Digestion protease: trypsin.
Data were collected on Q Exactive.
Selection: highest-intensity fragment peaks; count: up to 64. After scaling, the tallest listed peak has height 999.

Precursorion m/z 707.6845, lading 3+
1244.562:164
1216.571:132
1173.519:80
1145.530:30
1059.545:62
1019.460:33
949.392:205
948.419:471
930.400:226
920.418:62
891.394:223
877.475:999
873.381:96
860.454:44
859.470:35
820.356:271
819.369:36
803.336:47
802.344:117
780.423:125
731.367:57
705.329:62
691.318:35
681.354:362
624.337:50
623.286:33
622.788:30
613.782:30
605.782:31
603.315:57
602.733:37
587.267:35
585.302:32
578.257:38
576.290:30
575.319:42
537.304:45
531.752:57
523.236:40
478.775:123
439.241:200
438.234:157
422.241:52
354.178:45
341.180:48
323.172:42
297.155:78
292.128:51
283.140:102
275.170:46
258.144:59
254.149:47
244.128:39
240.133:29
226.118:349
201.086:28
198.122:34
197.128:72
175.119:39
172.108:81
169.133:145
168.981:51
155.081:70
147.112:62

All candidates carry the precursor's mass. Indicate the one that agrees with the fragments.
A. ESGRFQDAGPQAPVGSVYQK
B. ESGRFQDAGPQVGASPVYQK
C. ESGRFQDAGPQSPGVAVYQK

A, that is, ESGRFQDAGPQAPVGSVYQK.

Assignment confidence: high, 99%
Labelled peaks: 147.112 y1; 155.081 int GP; 169.133 int PV-CO; 197.128 int PV; 198.122 int PQ-CO; 226.118 int PQ; 244.128 int VGS; 254.149 int PVG; 258.144 y2-NH3; 275.170 y2; 283.140 int GPQ; 292.128 int YQ; 297.155 int PQA; 341.180 y6 2+; 354.178 int AGPQ; 438.234 y3; 439.241 y8 2+; 523.236 b10 2+; 537.304 y4; 578.257 b11-H2O 2+; 587.267 b11 2+; 603.315 int PVGSVY; 613.782 b12-H2O 2+; 622.788 b12 2+; 623.286 b12 2+ isotope; 624.337 y5; 681.354 y6; 705.329 b6; 780.423 y7; 802.344 b7-H2O; 803.336 b7-NH3; 820.356 b7; 859.470 y8-H2O; 860.454 y8-NH3; 873.381 b8-H2O; 877.475 y8; 891.394 b8; 920.418 a9; 930.400 b9-H2O; 948.419 b9; 1059.545 y10-NH3; 1145.530 a11; 1173.519 b11; 1216.571 a12; 1244.562 b12